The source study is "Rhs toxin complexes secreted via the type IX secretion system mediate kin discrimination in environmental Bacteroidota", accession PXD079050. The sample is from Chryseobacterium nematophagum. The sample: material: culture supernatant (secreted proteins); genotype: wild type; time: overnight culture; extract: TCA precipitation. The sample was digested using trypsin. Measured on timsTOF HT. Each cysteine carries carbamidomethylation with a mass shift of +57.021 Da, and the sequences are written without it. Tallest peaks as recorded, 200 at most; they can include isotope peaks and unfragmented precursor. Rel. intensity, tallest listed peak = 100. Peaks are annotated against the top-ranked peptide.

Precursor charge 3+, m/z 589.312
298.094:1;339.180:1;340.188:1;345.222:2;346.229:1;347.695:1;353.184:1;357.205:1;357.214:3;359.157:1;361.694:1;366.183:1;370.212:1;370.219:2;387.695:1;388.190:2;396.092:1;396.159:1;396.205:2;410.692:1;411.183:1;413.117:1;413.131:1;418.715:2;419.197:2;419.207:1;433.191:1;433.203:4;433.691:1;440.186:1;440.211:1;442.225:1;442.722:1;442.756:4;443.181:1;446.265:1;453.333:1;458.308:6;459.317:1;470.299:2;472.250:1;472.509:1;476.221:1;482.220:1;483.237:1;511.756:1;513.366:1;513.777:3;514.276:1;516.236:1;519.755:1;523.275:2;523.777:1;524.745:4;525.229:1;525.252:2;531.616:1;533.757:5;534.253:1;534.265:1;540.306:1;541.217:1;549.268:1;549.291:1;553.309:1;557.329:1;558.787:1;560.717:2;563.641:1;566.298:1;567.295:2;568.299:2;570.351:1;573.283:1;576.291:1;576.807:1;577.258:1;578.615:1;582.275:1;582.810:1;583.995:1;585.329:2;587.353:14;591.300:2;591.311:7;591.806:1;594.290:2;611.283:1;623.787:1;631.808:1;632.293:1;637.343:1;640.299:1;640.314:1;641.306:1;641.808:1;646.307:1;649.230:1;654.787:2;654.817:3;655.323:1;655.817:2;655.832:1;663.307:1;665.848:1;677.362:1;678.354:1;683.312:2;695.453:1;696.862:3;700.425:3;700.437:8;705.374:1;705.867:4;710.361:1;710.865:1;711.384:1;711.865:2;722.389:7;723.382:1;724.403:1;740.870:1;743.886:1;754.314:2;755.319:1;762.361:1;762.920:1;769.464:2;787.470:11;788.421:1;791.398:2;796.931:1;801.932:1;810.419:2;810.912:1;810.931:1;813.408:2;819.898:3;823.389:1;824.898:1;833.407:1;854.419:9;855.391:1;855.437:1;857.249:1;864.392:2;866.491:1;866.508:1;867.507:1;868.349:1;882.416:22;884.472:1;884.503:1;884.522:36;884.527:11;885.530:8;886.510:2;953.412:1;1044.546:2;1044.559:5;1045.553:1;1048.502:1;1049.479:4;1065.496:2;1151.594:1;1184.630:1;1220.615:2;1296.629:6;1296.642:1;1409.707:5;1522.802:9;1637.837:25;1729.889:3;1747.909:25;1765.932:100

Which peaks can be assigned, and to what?
y3 = 345.222; y4 = 458.308; y5 = 587.353; y6 = 700.437; y7 = 787.470; y8 = 884.522; y8^2 = 442.756; y9 = 1044.546; y10^2 = 591.311; y11 = 1296.629; y12 = 1409.707; y12^2 = 705.374; y13 = 1522.802; y14 = 1637.837; b3 = 357.214; b4 = 470.299; b5 = 585.329; b6 = 722.389; b6^2 = 361.694; b7 = 882.416; b9^2 = 533.757; b11^2 = 654.817; y7-H2O = 769.464; y8-H2O = 866.508; y9-H2O^2 = 513.777; y11-NH3^2 = 640.314; y12-NH3^2 = 696.862; y14-H2O^2 = 810.419; b3-NH3 = 340.188; b6-NH3^2 = 353.184; b7-H2O = 864.392; b7-NH3^2 = 433.203; b9-H2O = 1048.502; b9-NH3 = 1049.479; b9-H2O^2 = 524.745; b11-NH3^2 = 646.307; a5 = 557.329; a7 = 854.419; precursor = 1765.932; PSLEI internal = 540.306; y3 isotope = 346.229; y9-H2O^2 isotope = 514.276; b9^2 isotope = 534.253; b11^2 isotope = 655.323; y8-H2O isotope = 867.507; y8 isotope = 885.530; y9 isotope = 1045.553

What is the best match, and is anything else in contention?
{"KDIIDHCPSLEIIGR": "99%"}

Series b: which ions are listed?
b3, b4, b5, b6, b7, b9 and b11.

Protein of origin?
3-phosphoglycerate dehydrogenase (D1632_09050, A0A3M7LE32), residues 56 to 70 (other genes whose proteins hold it: 1).